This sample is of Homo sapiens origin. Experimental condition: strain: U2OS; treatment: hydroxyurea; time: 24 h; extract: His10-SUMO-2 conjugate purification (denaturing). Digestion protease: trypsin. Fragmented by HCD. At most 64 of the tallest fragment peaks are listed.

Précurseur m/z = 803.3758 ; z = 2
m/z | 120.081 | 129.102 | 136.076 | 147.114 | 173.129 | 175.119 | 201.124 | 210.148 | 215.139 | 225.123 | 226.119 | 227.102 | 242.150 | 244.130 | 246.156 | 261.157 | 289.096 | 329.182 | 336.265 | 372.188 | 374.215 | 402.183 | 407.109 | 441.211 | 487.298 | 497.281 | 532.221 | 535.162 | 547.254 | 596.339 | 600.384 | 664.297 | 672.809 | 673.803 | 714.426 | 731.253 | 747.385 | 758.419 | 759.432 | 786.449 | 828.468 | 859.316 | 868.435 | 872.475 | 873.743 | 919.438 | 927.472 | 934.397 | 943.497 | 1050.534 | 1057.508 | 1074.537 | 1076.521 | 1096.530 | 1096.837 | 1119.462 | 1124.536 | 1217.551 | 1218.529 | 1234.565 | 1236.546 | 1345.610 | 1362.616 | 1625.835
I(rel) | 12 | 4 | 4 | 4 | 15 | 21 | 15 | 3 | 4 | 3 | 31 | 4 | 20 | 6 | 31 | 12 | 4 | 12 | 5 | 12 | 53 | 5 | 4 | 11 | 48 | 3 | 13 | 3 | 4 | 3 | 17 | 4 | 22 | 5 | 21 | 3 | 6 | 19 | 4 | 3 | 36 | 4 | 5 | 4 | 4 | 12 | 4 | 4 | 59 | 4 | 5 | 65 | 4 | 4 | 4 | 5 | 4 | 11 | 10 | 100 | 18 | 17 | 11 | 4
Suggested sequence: [Carbamyl]-SLQC[Carbamidomethyl]MDNNLLQAR, 99%
Chemical formula: C63H108N22O23S2
Theoretical neutral mass: 1604.7399 Da
Mass error: -1.8 ppm
Intensity explained: 71%
Bond coverage: 11 of 12
Protein's organism: Homo sapiens
Stretches of unproven order: S1-L2
Peak assignments: 175.119 y1; 246.156 y2; 374.215 y3; 487.298 y4; 600.384 y5; 714.426 y6; 828.468 y7; 943.497 y8; 1074.537 y9; 1234.565 y10; 1362.616 y11; 244.130 b2; 372.188 b3; 532.221 b4; 1119.462 b9; 1057.508 y9-NH3; 1217.551 y10-NH3; 1345.610 y11-NH3; 672.809 y11-H2O(2+); 226.119 b2-H2O; 242.150 int(LQ); 289.096 int(QC[Carbamidomethyl]); 402.183 int(LQC[Carbamidomethyl]); 407.109 int(C[Carbamidomethyl]MD); 535.162 int(QC[Carbamidomethyl]MD)